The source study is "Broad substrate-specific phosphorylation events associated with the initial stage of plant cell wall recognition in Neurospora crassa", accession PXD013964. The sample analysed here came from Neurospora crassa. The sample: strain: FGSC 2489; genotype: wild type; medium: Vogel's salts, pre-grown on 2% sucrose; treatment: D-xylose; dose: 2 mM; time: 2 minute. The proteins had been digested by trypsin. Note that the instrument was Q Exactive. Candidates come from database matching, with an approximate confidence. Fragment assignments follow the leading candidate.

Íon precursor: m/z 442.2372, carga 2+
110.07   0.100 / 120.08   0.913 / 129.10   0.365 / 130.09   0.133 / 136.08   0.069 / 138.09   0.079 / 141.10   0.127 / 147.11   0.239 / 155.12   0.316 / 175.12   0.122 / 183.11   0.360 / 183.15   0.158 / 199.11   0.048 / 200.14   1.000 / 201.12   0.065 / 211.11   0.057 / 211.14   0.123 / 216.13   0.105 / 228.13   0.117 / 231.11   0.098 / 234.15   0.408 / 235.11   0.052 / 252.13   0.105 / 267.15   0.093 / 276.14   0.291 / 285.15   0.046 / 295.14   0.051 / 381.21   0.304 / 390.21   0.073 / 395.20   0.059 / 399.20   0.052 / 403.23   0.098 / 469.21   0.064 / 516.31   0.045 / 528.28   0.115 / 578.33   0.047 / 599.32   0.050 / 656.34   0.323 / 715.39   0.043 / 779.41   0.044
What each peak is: 147.11 -> y1, 234.15 -> y2, 381.21 -> y3, 528.28 -> y4, 599.32 -> y5, 656.34 -> y6, 228.13 -> b2, 285.15 -> b3, 129.10 -> y1-H2O, 130.09 -> y1-NH3, 216.13 -> y2-H2O, 211.11 -> b2-NH3, 200.14 -> a2, 235.11 -> int FS, 267.15 -> int FF-CO, 276.14 -> int GAF, 295.14 -> int FF, 120.08 -> F immonium
Sequence: NLGAFFSK 99%
Calculated mass: 882.4600 Da
Error: -0.1 ppm
Matched intensity: 67%
Bonds covered: 6 of 7
Protein match: Dienelactone hydrolase (NCU02124, V5IQI7)
Species: Neurospora crassa
Measured neutral mass: 882.460 Da
Stretches of unproven order: N1-L2